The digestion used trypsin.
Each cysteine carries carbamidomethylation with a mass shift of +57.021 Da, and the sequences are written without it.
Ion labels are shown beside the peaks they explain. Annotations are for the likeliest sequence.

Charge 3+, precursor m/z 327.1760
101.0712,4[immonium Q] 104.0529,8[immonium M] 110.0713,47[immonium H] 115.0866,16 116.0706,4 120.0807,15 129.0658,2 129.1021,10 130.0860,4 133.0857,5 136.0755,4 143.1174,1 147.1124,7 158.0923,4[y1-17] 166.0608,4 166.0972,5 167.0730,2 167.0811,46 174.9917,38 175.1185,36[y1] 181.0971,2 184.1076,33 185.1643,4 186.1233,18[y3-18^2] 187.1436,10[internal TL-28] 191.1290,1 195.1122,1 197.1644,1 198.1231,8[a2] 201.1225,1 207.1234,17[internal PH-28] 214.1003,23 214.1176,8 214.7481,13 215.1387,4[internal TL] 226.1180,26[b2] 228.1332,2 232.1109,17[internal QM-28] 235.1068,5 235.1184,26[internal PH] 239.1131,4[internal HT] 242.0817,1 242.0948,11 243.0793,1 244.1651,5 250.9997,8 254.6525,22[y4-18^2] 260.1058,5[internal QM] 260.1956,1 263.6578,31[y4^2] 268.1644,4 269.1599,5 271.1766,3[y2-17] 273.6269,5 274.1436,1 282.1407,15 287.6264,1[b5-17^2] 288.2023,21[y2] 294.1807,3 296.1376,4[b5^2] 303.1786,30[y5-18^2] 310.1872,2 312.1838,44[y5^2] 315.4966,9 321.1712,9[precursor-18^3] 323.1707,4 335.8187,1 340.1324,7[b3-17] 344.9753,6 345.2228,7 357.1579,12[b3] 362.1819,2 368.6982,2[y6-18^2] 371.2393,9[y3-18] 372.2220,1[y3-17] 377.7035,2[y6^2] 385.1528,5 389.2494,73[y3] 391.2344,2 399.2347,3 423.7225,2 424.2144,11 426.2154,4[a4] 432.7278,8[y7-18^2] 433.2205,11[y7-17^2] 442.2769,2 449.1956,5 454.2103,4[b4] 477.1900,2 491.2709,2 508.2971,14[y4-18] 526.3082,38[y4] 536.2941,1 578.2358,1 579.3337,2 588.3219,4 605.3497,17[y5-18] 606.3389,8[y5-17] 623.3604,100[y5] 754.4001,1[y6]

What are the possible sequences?
PQMPHTLR
Probability correct: 0.99

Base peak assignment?
The peak at m/z 623.3604 belongs to y5, i.e. the last 5 residues (PHTLR), charge 1+.

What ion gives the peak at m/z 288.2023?
m/z 288.2023 = y2; the last 2 residues (LR), charge 1+.

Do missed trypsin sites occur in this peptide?
Missed cleavages: none.

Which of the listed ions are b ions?
b2, b3, b4 and b5.